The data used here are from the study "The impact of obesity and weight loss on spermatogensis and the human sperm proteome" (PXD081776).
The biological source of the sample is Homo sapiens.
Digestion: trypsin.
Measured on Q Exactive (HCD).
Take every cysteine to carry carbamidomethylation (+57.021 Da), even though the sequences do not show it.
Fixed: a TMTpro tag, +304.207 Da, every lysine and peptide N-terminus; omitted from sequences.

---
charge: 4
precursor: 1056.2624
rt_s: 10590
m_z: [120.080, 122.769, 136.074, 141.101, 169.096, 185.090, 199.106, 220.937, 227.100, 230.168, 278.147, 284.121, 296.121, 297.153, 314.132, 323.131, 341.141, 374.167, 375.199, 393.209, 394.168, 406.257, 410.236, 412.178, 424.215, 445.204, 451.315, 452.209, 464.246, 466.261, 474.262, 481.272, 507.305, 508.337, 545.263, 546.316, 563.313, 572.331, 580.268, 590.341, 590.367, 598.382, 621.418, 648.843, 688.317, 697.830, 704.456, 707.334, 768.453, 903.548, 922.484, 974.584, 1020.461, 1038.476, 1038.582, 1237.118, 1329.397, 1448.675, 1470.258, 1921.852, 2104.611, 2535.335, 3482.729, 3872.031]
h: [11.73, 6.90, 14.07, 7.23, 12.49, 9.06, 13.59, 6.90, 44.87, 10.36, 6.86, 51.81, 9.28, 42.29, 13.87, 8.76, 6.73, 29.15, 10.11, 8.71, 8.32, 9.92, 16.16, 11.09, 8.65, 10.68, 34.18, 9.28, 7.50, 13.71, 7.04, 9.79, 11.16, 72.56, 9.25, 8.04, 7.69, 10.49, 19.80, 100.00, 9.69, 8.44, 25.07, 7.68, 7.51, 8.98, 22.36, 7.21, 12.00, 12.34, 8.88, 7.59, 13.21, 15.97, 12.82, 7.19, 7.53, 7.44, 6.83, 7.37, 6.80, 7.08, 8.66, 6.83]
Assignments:
- 451.315: y1 +K
- 508.337: y2 +G
- 621.418: y3 +L
- 768.453: y4 +M(+15.99)
- 1038.582: y7 +AAQ
- 406.257: b1 +T
- 507.305: b2 +T
- 688.317: b3 +T(+79.97)
- 704.456: y4-CH4SO
- 903.548: y6-CH4SO
- 974.584: y7-CH4SO
- 590.341: b3-H3PO4
- 1038.476: b7-H3PO4
- 284.121: internal PAD
- 296.121: internal SPE-H2O
- 297.153: internal PAQ
- 314.132: internal SPE
- 374.167: internal PEF
- 393.209: internal PPPT
- 410.236: internal PAQL
- 412.178: internal DPAQ
- 445.204: internal PEFA
- 452.209: internal PADPA
- 464.246: internal PPPTA
- 466.261: internal PPTAV
- 481.272: internal PAQLA
- 563.313: internal PPPTAV
- 580.268: internal PADPAQ
- 707.334: internal PEFAYV
- 120.080: imm(F)
- 136.074: imm(Y)
Putative peptide: TTT(+79.97)PPSS(+79.97)PPPTAVSPEFAYVPADPAQLAAQM(+15.99)LGK - 50%; alternatively TTT(+79.97)PPSSPPPTAVS(+79.97)PEFAYVPADPAQLAAQM(+15.99)LGK - 20%; alternatively TTT(+79.97)PPS(+79.97)SPPPTAVSPEFAYVPADPAQLAAQM(+15.99)LGK - 15%
Localization is not certain.
Observed mass: 4221.020 Da